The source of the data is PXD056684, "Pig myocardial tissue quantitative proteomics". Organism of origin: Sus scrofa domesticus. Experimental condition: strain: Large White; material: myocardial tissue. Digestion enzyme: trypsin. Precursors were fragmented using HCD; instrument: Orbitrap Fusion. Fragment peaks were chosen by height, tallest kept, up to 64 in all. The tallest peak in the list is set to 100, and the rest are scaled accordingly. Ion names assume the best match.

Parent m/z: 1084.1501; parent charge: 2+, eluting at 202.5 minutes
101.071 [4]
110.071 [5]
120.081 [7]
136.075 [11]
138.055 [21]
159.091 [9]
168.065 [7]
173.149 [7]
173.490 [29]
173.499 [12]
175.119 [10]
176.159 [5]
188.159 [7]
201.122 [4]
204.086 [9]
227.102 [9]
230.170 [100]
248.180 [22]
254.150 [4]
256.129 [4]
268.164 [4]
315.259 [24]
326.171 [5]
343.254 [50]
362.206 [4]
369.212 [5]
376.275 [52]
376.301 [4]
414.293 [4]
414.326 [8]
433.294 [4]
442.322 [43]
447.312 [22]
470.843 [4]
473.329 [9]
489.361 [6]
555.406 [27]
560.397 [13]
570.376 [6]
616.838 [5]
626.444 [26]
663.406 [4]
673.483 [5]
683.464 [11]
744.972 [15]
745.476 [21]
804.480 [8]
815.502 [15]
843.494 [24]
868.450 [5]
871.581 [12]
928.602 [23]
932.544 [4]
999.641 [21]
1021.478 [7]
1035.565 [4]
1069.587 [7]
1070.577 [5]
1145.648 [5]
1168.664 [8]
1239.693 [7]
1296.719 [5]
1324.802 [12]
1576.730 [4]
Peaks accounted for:
227.102  internal PE
230.170  intact tag
256.129  internal GPT
315.259  a1
326.171  internal PEV
343.254  b1
369.212  internal GPTL
376.275  y1
414.326  a2
442.322  b2
447.312  y2
555.406  b3
560.397  y3
626.444  b4
673.483  y4
683.464  b5
815.502  a6
843.494  b6
871.581  y6
928.602  y7
999.641  y8
1069.587  b8
1168.664  b9
1239.693  b10
1296.719  b11
1324.802  y11
Sequence: [+229.1629]-IVLAGC[+57.0215]PEVAGPTLLAK[+229.1629]
Reliability: secure
Other candidates: nothing close
Mods: a TMT 6/10/11-plex tag on the N-terminus, carbamidomethylation on C6 and a TMT 6/10/11-plex tag on K17
Formula: C93[13C]8H173N21[15N]2O26S
Monoisotopic mass: 2166.2852 Da
Backbone bonds with an ion: 14 of 16
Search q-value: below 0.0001
Neutral mass: 2166.286 Da